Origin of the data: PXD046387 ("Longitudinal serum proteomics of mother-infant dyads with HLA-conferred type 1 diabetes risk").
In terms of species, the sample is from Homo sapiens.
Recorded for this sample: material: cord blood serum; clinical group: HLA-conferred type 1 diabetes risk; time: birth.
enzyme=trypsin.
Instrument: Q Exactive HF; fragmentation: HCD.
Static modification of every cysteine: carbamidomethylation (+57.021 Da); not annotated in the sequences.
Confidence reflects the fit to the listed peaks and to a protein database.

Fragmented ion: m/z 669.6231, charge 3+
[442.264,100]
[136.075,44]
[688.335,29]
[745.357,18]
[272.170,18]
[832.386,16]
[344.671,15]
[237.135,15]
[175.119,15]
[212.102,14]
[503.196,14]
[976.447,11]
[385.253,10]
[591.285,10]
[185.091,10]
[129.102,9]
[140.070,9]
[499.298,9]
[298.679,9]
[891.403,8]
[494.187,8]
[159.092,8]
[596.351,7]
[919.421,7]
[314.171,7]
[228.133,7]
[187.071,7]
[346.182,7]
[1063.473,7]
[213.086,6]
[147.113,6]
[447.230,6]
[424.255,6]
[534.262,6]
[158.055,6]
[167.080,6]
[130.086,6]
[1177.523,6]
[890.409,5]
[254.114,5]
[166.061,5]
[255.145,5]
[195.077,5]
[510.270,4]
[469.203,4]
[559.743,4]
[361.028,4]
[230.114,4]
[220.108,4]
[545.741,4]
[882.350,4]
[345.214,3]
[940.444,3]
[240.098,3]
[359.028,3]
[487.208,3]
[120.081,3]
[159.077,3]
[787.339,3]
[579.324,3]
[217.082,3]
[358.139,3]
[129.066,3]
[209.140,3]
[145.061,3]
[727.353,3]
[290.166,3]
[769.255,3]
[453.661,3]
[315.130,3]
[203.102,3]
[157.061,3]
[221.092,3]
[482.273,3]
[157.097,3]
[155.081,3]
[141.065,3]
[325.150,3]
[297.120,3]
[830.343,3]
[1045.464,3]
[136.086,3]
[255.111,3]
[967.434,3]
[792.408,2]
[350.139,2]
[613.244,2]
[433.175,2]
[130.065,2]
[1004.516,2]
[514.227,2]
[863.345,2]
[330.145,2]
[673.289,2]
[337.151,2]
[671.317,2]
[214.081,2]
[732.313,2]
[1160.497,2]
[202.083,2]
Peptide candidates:
1. (+43.01)-NPSSAGSWNSGSSGPGSTGNR | 40%
Measured neutral mass: 2005.847 Da
Fragment annotation: {"158.06": "b1", "159.09": "imm. W", "175.12": "y1", "212.10": "int GPG", "255.11": "b2", "344.67": "y7++", "346.18": "y3", "447.23": "y4", "514.23": "int PGSTGN", "534.26": "y5", "591.29": "y6", "673.29": "y14-H2O++", "688.34": "y7", "727.35": "y8-H2O", "745.36": "y8", "830.34": "b8", "832.39": "y9", "919.42": "y10", "976.45": "y11", "1045.46": "y12-H2O", "1063.47": "y12", "1160.50": "y13-NH3", "1177.52": "y13"}